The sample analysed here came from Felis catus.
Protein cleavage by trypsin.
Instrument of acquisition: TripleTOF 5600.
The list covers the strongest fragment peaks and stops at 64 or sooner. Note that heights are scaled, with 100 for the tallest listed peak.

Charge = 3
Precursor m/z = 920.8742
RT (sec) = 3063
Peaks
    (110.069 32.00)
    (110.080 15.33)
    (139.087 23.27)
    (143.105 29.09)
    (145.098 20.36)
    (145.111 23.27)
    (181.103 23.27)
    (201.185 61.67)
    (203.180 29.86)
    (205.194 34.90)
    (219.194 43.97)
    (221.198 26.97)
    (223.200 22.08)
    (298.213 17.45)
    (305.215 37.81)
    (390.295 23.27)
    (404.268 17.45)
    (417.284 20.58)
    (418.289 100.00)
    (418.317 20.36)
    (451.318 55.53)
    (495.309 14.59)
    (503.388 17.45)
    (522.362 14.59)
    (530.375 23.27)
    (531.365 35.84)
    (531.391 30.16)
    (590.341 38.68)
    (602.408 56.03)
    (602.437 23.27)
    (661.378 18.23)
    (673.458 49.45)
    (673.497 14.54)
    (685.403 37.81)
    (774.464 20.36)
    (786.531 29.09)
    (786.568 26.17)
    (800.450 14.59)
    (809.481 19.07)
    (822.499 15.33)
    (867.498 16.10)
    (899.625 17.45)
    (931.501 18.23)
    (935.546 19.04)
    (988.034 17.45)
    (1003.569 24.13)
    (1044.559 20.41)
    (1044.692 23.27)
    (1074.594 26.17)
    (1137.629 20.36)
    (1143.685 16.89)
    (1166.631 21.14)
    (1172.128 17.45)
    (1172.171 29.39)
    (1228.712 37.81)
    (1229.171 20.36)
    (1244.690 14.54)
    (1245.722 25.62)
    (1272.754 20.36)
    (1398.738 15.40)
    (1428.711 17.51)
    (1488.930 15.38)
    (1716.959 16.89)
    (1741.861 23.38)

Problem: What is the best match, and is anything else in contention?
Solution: [iTRAQ8plex]-LLAALLEDEGSSGRPLLQAAK[iTRAQ8plex]
Estimated probability: 99%

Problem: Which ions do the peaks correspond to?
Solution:
ion	m/z
y1	451.32
y2	522.36
y7	1044.69
y13++	809.48
y15++	931.50
y16++	988.03
y20++	1172.17
b1	418.29
b2	531.39
b3	602.41
b4	673.46
b5	786.53
b6	899.63
b8	1143.69
b9	1272.75
b14	1716.96
y13-H2O++	800.45
a1	390.30
a2	503.39
int(ALL)	298.21
intact tag	305.22

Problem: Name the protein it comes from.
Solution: Talin 1 (TLN1, A0ABI7X3Y4), residues 593 to 613.

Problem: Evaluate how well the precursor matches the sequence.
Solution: The theoretical m/z is 920.8742, which gives an error of 0.0 ppm.

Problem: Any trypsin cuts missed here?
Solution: There are none.